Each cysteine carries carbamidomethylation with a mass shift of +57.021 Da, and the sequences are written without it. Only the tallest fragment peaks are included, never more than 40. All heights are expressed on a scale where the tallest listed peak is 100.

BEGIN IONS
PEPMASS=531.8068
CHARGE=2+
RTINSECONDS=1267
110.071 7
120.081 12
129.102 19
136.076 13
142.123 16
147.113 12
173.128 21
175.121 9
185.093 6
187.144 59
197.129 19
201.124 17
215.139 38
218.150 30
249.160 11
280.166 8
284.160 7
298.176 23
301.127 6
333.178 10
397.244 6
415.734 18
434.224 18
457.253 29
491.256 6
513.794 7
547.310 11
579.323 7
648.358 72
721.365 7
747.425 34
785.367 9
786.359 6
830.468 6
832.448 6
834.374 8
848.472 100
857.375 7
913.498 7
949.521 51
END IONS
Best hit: ITTVTLTDAK (high)
Mods: none
Precursor error: +2.1 ppm
Intensity explained: 72%
Cleavages seen: 9 of 9
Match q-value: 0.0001
Precursor neutral mass: 1061.599 Da
Residues whose order the peaks leave open: none
Peak annotations:
y8 848.472
y6 648.358
a2 187.144
y9 949.521
b2 215.139
y7 747.425
y2 218.150
b3-18 298.176
b2-18 197.129
y1-18 129.102
y8-18^2 415.734
y4 434.224
y2-17 201.124
y1 147.113
y5 547.310
y3 333.178
b4-18 397.244
y8-18 830.468

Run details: The sample was sourced from Scophthalmus maximus. Recorded for this sample: material: liver lipid droplets; time: 48 hours post-injection; treatment: PBS injection (control). The enzyme used for digestion was trypsin. Acquisition: HCD on Q Exactive HF.